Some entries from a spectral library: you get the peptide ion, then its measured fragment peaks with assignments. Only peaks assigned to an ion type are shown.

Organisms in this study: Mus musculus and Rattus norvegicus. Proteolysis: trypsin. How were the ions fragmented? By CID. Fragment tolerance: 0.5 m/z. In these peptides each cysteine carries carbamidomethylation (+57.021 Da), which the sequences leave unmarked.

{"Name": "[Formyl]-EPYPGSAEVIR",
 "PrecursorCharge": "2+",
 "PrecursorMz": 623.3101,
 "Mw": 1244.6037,
 "peak_list": [[255.0, 18, "b2"], [390.1, 13, "a3"], [414.7, 36, "y8++"], [418.1, 15, "b3"], [516.4, 5, "y4"], [544.8, 17, "y10++"], [570.4, 4, "y5-NH3"], [572.4, 3, "b5"], [587.3, 9, "y5"], [588.3, 3, "y5 13C"], [659.3, 5, "b6"], [674.4, 6, "y6"], [731.5, 8, "y7"], [810.5, 7, "y8-H2O"], [828.5, 100, "y8"], [841.4, 2, "b8-H2O"], [958.5, 2, "b9"], [1071.5, 2, "b10"]]}
Conf.: high